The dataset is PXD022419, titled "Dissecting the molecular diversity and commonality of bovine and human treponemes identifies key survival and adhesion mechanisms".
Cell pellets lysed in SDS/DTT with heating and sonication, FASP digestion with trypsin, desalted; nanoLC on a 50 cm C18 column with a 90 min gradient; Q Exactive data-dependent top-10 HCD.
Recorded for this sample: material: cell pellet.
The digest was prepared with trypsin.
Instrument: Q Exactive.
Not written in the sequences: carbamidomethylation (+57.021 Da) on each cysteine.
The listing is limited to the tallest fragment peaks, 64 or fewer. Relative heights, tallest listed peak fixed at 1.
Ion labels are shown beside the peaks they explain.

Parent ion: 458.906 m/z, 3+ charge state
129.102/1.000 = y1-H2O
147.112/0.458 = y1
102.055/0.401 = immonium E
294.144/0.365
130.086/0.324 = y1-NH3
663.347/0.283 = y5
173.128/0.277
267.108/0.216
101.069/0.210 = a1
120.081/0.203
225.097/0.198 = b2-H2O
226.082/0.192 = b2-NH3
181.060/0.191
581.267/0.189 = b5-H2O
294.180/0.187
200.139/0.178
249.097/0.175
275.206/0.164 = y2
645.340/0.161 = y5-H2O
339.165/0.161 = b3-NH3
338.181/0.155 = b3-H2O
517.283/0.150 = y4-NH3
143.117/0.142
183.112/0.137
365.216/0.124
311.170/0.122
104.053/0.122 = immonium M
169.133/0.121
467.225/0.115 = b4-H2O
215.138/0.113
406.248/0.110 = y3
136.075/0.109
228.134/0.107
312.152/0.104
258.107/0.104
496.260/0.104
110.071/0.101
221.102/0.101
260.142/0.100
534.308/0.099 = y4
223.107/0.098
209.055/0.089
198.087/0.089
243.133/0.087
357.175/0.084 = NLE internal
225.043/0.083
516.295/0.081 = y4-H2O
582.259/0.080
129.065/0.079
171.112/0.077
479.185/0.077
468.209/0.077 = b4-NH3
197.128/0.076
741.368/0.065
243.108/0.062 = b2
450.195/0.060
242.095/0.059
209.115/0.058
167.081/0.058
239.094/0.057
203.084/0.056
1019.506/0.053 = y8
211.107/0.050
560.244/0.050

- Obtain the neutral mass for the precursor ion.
  M = (m/z − 1.00728) × 3 = 1373.696 Da.

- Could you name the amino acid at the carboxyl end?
  Lysine (K)

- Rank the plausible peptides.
  QNLENLEQMKK
Match confidence: near certain
Other possibilities: nothing close

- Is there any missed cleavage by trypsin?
  1 altogether: after K10.

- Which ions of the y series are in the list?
  y1, y2, y3, y4, y5 and y8.